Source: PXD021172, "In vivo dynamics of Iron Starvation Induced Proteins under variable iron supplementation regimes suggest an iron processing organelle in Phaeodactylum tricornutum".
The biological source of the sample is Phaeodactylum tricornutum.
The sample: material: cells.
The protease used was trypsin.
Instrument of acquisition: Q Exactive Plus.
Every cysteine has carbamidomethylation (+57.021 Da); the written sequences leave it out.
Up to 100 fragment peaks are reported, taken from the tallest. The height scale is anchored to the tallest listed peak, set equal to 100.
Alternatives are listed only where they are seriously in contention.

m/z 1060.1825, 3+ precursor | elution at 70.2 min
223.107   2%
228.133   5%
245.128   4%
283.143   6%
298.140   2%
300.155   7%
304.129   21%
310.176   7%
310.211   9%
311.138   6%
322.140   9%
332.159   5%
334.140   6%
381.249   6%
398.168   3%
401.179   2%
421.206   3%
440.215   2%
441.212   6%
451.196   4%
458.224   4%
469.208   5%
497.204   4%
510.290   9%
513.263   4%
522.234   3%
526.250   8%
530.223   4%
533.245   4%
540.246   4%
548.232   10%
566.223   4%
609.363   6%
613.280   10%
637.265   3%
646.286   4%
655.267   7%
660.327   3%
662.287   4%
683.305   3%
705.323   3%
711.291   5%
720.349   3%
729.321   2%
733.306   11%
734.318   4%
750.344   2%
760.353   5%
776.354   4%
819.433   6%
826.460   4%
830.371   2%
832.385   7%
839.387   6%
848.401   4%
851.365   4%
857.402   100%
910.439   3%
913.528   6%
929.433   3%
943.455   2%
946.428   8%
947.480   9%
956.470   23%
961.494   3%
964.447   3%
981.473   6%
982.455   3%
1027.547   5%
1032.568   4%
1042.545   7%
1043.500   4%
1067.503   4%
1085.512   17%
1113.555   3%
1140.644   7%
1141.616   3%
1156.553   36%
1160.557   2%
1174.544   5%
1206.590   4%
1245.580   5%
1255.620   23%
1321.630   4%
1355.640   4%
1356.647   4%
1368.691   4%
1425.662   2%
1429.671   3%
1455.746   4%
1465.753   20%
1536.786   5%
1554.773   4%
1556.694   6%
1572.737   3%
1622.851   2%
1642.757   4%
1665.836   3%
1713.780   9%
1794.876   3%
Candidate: ASYFADINVSGMKEEAPIVAEVPFSSEYK
Chance of being right: 99%
Mods: none | Explained intensity: 68% | Cleavages seen: 19 of 28 | Source protein: Cation-transporting P-type ATPase N-terminal domain-containing protein (PHATRDRAFT_23629, B7GCD8) | Organism: Phaeodactylum tricornutum | Precursor neutral mass: 3177.526 Da
Annotation: 228.133 is internal-IN, 245.128 is internal-PF, 283.143 is internal-YF-CO, 298.140 is y5-H2O 2+, 300.155 is internal-ADI, 304.129 is b3-H2O, 310.176 is y2, 310.211 is internal-PIV, 311.138 is internal-YF, 322.140 is b3, 332.159 is internal-PFS, 334.140 is internal-FAD, 381.249 is internal-APIV, 398.168 is internal-SYF, 421.206 is y3-H2O, 441.212 is a4, 451.196 is b4-H2O, 458.224 is internal-KEEA, 469.208 is b4, 497.204 is internal-YFAD, 510.290 is internal-PIVAE, 522.234 is b5-H2O, 526.250 is y4, 540.246 is b5, 548.232 is internal-PFSSE, 609.363 is internal-PIVAEV, 613.280 is y5, 637.265 is b6-H2O, 655.267 is b6, 750.344 is b7-H2O, 760.353 is y6, 839.387 is y7-H2O, 857.402 is y7, 956.470 is y8, 964.447 is b9-NH3, 981.473 is b9, 1067.503 is y9-H2O, 1085.512 is y9, 1156.553 is y10, 1255.620 is y11, 1368.691 is y12, 1465.753 is y13, 1536.786 is y14, 1642.757 is b15, 1665.836 is y15, 1713.780 is b16, 1794.876 is y16